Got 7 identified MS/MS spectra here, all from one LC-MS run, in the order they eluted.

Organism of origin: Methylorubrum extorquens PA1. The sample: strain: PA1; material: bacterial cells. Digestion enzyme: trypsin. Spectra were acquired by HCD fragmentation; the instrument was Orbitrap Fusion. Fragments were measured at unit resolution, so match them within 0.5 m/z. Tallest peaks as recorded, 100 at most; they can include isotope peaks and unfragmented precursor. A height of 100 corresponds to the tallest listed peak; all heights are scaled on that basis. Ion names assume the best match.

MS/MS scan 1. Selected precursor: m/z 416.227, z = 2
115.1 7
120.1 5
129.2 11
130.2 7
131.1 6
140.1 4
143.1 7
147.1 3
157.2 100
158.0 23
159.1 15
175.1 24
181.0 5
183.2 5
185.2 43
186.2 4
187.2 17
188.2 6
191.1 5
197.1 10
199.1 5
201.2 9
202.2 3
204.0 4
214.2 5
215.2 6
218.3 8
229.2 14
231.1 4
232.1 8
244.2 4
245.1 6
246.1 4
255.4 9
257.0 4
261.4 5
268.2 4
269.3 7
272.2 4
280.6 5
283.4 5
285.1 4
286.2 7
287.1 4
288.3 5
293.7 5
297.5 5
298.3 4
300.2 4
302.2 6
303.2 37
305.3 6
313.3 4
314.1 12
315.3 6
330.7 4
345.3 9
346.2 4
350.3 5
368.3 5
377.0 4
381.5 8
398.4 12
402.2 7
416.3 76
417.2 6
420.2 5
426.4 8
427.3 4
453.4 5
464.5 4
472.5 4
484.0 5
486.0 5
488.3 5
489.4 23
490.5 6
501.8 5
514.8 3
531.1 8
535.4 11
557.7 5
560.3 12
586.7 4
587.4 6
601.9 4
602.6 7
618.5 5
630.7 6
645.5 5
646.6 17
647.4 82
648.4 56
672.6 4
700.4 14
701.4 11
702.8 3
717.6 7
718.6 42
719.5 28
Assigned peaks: 175.1 = y1; 303.2 = y2; 489.4 = y3; 560.3 = y4; 647.4 = y5; 718.6 = y6; 185.2 = b2; 272.2 = b3; 700.4 = y6-18; 244.2 = a3; 157.2 = a2 or y1-18; 490.5 = y3 iso1
Matches:
* IASAWQR | 0.99

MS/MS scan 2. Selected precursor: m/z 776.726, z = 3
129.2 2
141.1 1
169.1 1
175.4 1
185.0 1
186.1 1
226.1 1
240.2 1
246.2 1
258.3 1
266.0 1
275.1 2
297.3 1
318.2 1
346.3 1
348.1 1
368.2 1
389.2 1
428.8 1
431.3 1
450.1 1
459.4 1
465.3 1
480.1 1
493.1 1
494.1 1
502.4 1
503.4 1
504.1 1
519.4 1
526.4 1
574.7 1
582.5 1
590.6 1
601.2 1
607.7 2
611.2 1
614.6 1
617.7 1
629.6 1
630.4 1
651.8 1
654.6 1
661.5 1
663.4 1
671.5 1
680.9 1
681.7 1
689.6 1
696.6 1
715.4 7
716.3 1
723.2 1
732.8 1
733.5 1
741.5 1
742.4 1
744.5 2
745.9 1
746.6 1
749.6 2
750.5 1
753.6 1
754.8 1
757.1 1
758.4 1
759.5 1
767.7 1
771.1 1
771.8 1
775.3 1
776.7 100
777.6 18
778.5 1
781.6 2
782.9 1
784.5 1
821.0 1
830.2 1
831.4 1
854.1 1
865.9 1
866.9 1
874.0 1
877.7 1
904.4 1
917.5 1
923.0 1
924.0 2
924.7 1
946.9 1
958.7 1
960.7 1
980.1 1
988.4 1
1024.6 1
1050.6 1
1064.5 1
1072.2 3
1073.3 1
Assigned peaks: 246.2 = y2; 629.6 = y6; 758.4 = y7; 958.7 = y9; 651.8 = y12^2; 781.6 = y15^2; 831.4 = y16^2; 866.9 = y17^2; 924.0 = y18^2; 1072.2 = y21^2; 715.4 = y21^3; 186.1 = b2
Matches:
* GKPAQDAVMAGSQEEAELKAAAR | 0.99

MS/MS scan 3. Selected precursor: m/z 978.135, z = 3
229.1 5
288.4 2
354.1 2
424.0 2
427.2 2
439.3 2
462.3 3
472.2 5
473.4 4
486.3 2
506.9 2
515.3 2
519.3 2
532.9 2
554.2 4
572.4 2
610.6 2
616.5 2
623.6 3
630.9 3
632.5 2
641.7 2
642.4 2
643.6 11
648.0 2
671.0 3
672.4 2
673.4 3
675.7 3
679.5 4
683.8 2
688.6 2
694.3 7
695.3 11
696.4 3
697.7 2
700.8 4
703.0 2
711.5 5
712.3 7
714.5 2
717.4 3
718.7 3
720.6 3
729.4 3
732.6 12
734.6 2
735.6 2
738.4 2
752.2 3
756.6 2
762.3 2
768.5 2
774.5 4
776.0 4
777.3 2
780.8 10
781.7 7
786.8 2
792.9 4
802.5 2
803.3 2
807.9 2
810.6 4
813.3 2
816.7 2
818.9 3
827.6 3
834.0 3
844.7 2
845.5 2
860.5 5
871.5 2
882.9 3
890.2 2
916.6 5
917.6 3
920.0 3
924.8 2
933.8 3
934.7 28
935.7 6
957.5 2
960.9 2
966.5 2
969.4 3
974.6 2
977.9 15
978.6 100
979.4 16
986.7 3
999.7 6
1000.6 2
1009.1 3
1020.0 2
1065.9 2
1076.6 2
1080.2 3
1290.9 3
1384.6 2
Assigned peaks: 519.3 = y5; 616.5 = y6; 717.4 = y7; 774.5 = y8; 845.5 = y9; 916.6 = y10; 999.7 = y21^2; 515.3 = b5; 1009.1 = b20^2; 673.4 = b20^3; 1080.2 = b22^2; 756.6 = y8-18; 802.5 = b8-18
Matches:
* TGDKIPAHDPGLSPLGTDDEAAGTPADASR | 0.90

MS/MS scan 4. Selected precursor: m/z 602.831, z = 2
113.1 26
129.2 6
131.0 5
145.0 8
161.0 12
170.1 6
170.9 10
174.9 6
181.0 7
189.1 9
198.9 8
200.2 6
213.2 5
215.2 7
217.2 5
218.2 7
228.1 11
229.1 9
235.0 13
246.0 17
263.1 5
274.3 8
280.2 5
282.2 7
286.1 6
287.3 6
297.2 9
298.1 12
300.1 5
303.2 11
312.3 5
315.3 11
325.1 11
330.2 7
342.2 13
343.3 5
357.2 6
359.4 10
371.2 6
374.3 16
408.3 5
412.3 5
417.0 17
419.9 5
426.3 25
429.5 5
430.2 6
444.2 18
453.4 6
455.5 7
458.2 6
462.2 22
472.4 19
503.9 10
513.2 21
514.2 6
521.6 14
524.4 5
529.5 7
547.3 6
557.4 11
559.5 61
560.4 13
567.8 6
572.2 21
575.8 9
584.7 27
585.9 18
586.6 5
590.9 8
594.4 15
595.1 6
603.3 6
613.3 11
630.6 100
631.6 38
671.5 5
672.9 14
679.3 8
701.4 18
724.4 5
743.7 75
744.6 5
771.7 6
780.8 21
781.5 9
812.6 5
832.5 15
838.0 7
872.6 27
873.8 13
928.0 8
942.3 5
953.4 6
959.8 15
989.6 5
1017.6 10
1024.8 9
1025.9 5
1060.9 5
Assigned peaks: 359.4 = y3; 472.4 = y4; 559.5 = y5; 630.6 = y6; 743.7 = y7; 872.6 = y8; 145.0 = b2; 462.2 = b5; 455.5 = y4-17; 315.3 = b4-18; 444.2 = b5-18; 557.4 = b6-18; 218.2 = a3; 228.1 = b3-18 or y2-18; 246.0 = b3 or y2; 959.8 = y9 or b10; 560.4 = y5 iso1; 631.6 = y6 iso1; 744.6 = y7 iso1; 873.8 = y8 iso1
Matches:
* SGTSEIASILAR | 0.99

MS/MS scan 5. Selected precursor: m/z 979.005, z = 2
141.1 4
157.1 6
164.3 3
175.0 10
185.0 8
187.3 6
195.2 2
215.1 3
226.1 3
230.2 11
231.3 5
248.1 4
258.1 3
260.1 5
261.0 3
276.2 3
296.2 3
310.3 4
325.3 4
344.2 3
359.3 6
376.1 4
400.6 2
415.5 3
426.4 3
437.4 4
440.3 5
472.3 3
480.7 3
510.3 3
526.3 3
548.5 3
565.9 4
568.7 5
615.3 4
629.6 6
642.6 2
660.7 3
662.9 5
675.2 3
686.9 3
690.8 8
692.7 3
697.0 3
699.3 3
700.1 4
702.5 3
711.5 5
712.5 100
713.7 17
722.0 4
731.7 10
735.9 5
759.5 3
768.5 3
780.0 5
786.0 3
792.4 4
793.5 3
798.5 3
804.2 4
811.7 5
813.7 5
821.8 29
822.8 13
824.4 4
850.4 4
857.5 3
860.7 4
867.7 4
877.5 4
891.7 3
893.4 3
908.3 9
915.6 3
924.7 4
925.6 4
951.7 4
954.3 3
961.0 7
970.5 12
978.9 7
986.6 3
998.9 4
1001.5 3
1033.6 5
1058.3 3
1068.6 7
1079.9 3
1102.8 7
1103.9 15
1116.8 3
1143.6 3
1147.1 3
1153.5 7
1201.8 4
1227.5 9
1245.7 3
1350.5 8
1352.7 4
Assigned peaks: 175.0 = y1; 615.3 = y5; 712.5 = y6; 811.7 = y7; 924.7 = y8; 1201.8 = y11; 185.0 = b2; 1245.7 = b14; 325.3 = b4-18; 526.3 = b7-18; 1227.5 = b14-18; 713.7 = y6 iso1
Matches:
* ALSAGSGPDGGYLVPPTIER | 0.99

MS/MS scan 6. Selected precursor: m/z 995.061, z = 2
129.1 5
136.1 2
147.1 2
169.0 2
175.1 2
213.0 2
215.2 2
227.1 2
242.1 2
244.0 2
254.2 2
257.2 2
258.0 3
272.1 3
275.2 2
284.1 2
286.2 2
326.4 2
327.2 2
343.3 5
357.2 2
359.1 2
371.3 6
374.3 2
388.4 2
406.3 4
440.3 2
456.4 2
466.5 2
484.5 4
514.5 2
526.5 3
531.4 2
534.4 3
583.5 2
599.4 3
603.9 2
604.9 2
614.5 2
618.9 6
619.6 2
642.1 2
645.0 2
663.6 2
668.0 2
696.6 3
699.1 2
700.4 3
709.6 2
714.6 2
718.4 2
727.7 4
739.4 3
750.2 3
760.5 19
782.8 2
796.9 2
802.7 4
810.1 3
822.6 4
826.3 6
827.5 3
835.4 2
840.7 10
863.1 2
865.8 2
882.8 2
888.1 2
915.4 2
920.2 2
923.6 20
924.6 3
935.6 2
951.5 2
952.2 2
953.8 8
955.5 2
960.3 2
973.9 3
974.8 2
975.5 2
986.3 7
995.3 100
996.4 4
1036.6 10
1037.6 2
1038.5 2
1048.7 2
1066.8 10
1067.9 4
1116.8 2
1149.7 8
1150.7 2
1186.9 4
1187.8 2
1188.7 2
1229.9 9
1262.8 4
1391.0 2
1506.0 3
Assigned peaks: 275.2 = y2; 406.3 = y3; 534.4 = y4; 760.5 = y6; 923.6 = y7; 1036.6 = y8; 1149.7 = y9; 1262.8 = y10; 1391.0 = y11; 1506.0 = y12; 810.1 = y13^2; 888.1 = y15^2; 215.2 = b2; 371.3 = b4; 484.5 = b5; 599.4 = b6; 727.7 = b7; 840.7 = b8; 953.8 = b9; 1066.8 = b10; 1229.9 = b11; 254.2 = b3-18; 466.5 = b5-18; 709.6 = b7-18; 822.6 = b8-18; 935.6 = b9-18; 343.3 = a4; 456.4 = a5; 986.3 = parent-18^2; 136.1 = Imm-Y; 924.6 = y7 iso1; 1037.6 = y8 iso1; 1067.9 = b10 iso1; 1150.7 = y9 iso1
Matches:
* LTGVIDKLLIYPEQMQK | 0.99

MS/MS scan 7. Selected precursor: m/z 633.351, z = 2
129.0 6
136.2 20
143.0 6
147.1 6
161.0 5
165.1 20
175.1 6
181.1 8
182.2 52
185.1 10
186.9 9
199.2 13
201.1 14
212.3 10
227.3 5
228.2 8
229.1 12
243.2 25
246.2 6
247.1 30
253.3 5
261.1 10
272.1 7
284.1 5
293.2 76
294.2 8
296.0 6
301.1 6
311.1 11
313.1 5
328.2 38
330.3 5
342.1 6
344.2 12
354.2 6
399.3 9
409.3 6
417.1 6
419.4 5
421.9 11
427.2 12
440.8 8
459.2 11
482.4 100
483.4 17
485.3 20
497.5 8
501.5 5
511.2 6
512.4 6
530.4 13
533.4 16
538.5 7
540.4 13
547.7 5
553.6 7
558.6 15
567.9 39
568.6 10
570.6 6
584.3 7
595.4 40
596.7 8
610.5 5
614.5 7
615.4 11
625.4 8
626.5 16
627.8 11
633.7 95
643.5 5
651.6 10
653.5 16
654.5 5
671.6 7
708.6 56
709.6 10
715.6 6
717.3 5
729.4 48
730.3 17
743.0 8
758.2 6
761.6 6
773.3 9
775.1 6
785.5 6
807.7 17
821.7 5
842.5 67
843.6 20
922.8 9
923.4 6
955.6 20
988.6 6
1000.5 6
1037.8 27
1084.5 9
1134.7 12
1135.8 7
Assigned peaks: 175.1 = y1; 272.1 = y2; 482.4 = y4; 595.4 = y5; 708.6 = y6; 807.7 = y7; 922.8 = y8; 1037.8 = y9; 1134.7 = y10; 567.9 = y10^2; 229.1 = b2; 344.2 = b3; 459.2 = b4; 540.4 = b5-18; 653.5 = b6-18; 201.1 = a2; 643.5 = a6; 483.4 = y4 iso1; 654.5 = b6-18 iso1; 709.6 = y6 iso1; 1135.8 = y10 iso1
Matches:
* MPDDVLLPLPR | 0.99